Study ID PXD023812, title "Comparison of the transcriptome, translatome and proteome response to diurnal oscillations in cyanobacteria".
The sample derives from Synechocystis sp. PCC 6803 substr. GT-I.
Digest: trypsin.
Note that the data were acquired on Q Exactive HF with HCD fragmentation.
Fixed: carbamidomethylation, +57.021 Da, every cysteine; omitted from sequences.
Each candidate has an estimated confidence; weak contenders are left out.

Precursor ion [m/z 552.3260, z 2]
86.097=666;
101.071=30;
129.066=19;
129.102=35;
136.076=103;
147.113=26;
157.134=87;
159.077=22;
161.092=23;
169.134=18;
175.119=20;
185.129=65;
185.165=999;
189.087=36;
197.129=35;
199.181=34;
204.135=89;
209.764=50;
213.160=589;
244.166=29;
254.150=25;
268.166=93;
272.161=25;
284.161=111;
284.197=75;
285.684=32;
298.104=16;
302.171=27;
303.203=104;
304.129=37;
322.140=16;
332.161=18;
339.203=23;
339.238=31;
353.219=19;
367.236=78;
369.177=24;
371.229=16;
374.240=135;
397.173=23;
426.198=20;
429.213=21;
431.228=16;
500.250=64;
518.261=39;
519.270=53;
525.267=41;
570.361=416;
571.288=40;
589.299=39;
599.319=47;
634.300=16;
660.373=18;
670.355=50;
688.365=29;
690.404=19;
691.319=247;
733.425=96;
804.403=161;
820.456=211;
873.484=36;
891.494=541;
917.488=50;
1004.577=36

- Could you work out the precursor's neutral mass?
  In daltons, 1102.637, from (m/z − 1.00728) × 2.

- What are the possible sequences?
  1. VLASYPVAVGK, near certain

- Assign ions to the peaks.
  {"86.097": "Imm-L/I", "129.102": "y1-H2O", "136.076": "Imm-Y", "147.113": "y1", "157.134": "internal-LA-CO", "159.077": "internal-AS", "169.134": "internal-PV-CO", "185.129": "internal-LA", "185.165": "a2", "197.129": "internal-PV", "204.135": "y2", "213.160": "b2", "254.150": "internal-LAS-H2O", "268.166": "internal-PVA", "272.161": "internal-LAS", "284.197": "b3", "285.684": "y6(2+)", "303.203": "y3", "304.129": "internal-ASY-H2O", "322.140": "internal-ASY", "353.219": "b4-H2O", "367.236": "internal-PVAV", "371.229": "b4", "374.240": "y4", "431.228": "internal-YPVA", "570.361": "y6", "733.425": "y7", "820.456": "y8", "873.484": "y9-H2O", "891.494": "y9", "1004.577": "y10"}

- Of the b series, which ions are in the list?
  b2, b3 and b4.

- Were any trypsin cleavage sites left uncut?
  There are none.